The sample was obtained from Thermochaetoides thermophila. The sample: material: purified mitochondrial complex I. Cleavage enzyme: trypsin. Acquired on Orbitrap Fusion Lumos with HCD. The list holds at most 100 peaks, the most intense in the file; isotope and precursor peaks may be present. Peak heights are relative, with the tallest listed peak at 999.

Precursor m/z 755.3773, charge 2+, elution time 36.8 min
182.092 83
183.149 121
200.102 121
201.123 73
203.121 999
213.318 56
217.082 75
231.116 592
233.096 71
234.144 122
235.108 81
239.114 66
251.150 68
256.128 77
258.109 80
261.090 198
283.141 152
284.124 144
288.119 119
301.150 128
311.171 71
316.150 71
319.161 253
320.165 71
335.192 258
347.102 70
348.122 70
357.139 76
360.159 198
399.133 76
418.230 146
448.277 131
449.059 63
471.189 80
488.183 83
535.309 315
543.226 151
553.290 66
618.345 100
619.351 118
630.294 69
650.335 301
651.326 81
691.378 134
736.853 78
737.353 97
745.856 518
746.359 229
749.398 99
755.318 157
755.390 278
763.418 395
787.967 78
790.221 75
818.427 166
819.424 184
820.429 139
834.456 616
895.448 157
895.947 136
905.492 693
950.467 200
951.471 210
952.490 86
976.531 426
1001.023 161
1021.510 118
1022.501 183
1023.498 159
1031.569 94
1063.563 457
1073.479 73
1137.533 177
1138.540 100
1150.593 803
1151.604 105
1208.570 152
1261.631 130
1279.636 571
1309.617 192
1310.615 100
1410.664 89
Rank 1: VMESSAAALDSLTSK
Assignment confidence: 99%
Elemental formula: C62H108N16O25S; Precursor error: +0.5 ppm; Bonds covered: 13 of 14; Organism: Chaetomium thermophilum; Residues whose order the peaks leave open: S14-K15
Assignments:
  234.144 y2 +SK
  335.192 y3 +T
  448.277 y4 +L
  535.309 y5 +S
  650.335 y6 +D
  763.418 y7 +L
  834.456 y8 +A
  905.492 y9 +A
  976.531 y10 +A
  1063.563 y11 +S
  1150.593 y12 +S
  1279.636 y13 +E
  1410.664 y14 +M
  231.116 b2 +VM
  360.159 b3 +E
  1261.631 y13-H2O
  203.121 a2
  201.123 internal-SL
  217.082 internal-ES
  233.096 internal-ME-CO
  261.090 internal-ME
  301.150 internal-SAAA
  316.150 internal-LDS
  348.122 internal-MES
  1151.604 y12 iso1